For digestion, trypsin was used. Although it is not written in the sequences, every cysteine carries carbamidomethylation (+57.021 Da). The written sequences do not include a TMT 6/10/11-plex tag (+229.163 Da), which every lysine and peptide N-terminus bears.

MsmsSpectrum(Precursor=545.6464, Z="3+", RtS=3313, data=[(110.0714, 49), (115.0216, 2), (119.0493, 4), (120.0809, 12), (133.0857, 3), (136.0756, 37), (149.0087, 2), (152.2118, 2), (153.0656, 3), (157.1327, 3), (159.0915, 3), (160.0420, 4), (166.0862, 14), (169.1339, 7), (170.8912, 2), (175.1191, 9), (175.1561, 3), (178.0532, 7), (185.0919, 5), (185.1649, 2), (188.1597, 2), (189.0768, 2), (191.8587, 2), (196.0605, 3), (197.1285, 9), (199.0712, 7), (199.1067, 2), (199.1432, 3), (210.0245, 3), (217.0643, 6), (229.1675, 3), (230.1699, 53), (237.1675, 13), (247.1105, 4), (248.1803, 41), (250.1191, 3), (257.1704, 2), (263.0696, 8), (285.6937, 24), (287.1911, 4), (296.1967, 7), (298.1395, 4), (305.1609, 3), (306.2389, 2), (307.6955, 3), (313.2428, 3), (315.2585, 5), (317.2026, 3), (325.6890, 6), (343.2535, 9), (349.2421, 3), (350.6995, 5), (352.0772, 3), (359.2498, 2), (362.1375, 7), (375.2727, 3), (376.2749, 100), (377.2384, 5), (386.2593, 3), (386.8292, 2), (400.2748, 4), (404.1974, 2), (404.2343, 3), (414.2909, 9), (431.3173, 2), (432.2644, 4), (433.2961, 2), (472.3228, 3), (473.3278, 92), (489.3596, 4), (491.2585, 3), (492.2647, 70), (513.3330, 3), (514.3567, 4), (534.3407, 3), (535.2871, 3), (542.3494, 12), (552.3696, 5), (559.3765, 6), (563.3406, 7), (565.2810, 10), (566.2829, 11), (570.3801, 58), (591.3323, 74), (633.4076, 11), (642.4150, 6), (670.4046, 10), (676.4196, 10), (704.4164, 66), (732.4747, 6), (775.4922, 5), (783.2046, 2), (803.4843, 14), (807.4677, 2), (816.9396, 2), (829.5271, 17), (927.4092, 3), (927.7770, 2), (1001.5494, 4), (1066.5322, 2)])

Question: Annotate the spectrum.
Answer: 376.27 (y(1) +K); 473.33 (y(2) +P); 237.17 (y(2)(2+)); 570.38 (y(3) +P); 285.69 (y(3)(2+)); 377.24 (b(1) +F); 492.26 (b(2) +D); 591.33 (b(3) +V); 704.42 (b(4) +I); 803.48 (b(5) +V); 359.25 (y(1)-NH3); 552.37 (y(3)-H2O); 1001.55 (b(7)-CH4SO); 349.24 (a(1)); 563.34 (a(3)); 676.42 (a(4)); 775.49 (a(5)); 247.11 (internal-VM[Oxidation]); 263.07 (internal-M[Oxidation]D); 362.14 (internal-VM[Oxidation]D); 120.08 (imm F); 230.17 (whole tag)

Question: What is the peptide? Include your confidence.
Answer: FDVIVM[Oxidation]DPPK
Assignment confidence: very strong
Also possible: none in contention
Further peaks fit a co-eluting peptide: LAQQHPVVVLFR/3 at m/z 546.00, with 175.12 (y(1)); 414.29 (b(2)); 534.34 (y(4)); 542.35 (b(3)); 633.41 (y(5)); 670.40 (b(4)); 732.47 (y(6)); 807.47 (b(5)); 829.53 (y(7))